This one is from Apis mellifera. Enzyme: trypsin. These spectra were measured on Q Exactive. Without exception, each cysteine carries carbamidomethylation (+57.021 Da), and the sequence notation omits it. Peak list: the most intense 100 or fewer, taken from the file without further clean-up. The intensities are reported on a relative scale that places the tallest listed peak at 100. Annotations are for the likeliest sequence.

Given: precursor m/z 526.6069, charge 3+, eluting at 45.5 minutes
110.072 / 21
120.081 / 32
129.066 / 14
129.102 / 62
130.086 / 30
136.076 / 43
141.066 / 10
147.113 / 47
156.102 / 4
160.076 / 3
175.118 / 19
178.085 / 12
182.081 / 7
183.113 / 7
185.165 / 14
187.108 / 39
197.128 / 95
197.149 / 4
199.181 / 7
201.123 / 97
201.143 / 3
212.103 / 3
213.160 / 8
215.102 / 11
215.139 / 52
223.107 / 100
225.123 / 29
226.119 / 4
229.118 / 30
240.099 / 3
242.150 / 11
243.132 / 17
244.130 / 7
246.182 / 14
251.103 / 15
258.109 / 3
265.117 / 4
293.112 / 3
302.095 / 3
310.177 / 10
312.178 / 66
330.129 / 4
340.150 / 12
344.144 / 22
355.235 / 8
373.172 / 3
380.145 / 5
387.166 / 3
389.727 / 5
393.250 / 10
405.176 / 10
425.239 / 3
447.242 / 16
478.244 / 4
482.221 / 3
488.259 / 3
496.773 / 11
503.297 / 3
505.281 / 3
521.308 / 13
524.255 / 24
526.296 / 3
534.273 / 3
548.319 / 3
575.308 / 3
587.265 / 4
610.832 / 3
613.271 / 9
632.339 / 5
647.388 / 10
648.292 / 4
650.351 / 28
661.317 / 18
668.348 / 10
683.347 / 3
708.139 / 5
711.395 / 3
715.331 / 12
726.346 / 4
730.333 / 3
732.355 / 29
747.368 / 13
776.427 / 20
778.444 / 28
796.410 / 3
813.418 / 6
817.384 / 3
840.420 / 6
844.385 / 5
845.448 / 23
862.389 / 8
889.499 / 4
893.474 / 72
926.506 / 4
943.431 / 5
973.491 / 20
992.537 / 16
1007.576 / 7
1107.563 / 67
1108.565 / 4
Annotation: 147.113 = y1+ +K; 246.182 = y2+ +V; 393.250 = y3+ +F; 197.128 = y3++; 521.308 = y4+ +Q; 650.351 = y5+ +E; 778.444 = y6+ +K; 389.727 = y6++; 893.474 = y7+ +D; 447.242 = y7++; 992.537 = y8+ +V; 496.773 = y8++; 1107.563 = y9+ +D; 610.832 = y10++ +I; 668.348 = y11++ +D; 243.132 = b2+ +EL; 129.102 = y1-H2O+; 130.086 = y1-NH3+; 503.297 = y4-H2O+; 632.339 = y5-H2O+; 488.259 = y8-NH3++; 225.123 = b2-H2O+; 340.150 = b3-H2O+; 215.139 = a2+; 330.129 = internal-DVD; 344.144 = internal-DID; 373.172 = internal-DKE; 387.166 = internal-EQF-H2O; 405.176 = internal-EQF; 120.081 = Imm-F; 1108.565 = y9+ 13C
Putative IDs:
1. ELDIDVDKEQFVK | 0.99
Modified residues: none | Chemical formula: C70H112N16O25 | Theoretical neutral mass: 1576.7985 Da | Organism: Apis mellifera | Residues whose order the peaks leave open: E1-L2